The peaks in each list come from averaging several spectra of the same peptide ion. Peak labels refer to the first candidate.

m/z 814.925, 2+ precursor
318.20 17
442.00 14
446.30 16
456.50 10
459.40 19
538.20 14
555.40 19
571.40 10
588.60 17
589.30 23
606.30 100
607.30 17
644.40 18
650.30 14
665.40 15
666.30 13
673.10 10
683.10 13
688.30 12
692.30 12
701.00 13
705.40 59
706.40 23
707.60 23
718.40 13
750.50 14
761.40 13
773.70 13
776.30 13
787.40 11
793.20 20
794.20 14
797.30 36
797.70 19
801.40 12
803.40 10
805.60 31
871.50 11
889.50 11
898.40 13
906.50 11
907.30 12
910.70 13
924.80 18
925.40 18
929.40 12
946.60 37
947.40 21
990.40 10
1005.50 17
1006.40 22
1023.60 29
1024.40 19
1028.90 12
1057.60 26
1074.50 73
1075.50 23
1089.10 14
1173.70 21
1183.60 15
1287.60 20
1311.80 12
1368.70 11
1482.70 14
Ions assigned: 318.20 is y3, 446.30 is y4, 606.30 is y5, 705.40 is y6, 946.60 is y8, 1074.50 is y9, 1173.70 is y10, 1287.60 is y11, 644.40 is y11^2+, 701.00 is y12^2+, 555.40 is b5, 1023.60 is b9, 1183.60 is b10, 1311.80 is b11, 1368.70 is b12, 1482.70 is b13, 589.30 is y5-NH3, 1057.60 is y9-NH3, 665.40 is b6-H2O, 906.50 is b8-H2O, 805.60 is precursor-H2O^2+, 607.30 is y5 iso1, 706.40 is y6 iso1, 947.40 is y8 iso1, 1024.40 is b9 iso1, 1075.50 is y9 iso1
Sequence: LDINVQQIVC[Carbamidomethyl]QGNK [almost certain]
Modified residues: carbamidomethylation on C10
Chemical formula: C68H117N21O23S
Calculated mass: 1627.8352 Da
Share of listed intensity explained: 55%
Source protein: Uncharacterized protein C11D3.04c (SPAC11D3.04c, Q10083)
Species: Schizosaccharomyces pombe
Residues the ladder does not order: L1-D2, Q7-I8

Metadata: The sample was taken from Schizosaccharomyces pombe. Fragmentation | CID. Fragment m/z values are accurate only to about 0.5.